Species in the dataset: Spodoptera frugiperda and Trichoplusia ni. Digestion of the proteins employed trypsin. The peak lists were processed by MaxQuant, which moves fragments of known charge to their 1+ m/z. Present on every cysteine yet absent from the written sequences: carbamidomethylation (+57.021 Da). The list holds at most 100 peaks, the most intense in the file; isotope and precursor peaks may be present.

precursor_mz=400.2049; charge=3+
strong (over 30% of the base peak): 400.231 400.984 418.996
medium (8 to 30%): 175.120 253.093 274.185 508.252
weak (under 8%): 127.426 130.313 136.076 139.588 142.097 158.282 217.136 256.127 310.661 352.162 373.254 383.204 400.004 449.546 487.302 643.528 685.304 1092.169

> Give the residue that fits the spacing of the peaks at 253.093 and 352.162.
Peak-to-peak difference 99.069; matches valine (V), residue mass 99.068.

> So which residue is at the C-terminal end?
It is arginine (R).

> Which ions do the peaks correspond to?
175.120 (y1); 253.093 (b2); 508.252 (b5); 274.185 (y2); 373.254 (y3); 352.162 (b3); 487.302 (y4)

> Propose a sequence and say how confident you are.
DHVVGM(ox)GNVVR [high]

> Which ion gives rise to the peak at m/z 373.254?
The ion observed at m/z 373.254 is y3. It represents the last 3 residues (VVR), charge 1+.